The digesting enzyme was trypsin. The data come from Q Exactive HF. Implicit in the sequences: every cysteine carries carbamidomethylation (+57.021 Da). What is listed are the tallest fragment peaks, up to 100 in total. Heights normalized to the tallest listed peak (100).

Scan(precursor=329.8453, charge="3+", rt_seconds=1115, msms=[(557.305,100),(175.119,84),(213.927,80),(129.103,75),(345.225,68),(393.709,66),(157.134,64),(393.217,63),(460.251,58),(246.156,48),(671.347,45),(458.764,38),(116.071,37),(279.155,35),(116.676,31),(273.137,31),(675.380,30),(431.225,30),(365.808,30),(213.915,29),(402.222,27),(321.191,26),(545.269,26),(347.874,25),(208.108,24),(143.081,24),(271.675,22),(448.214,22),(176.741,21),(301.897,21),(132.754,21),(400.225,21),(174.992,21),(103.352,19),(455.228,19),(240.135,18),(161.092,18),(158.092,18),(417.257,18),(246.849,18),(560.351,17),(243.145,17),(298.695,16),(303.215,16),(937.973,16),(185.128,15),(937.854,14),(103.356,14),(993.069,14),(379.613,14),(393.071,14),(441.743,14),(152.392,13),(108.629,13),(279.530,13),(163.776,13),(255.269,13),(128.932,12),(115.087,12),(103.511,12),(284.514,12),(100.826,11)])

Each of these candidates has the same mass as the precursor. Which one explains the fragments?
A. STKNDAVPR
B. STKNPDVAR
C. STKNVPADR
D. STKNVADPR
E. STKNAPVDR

B, STKNPDVAR.

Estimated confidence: 0.99
Assignments:
ion	m/z
y1	175.119
y2	246.156
y3	345.225
y4	460.251
y5	557.305
y5 2+	279.155
y6	671.347
y7 2+	400.225
b4	431.225
y1-NH3	158.092
y8-H2O 2+	441.743
a2	161.092
internal-KNPD	455.228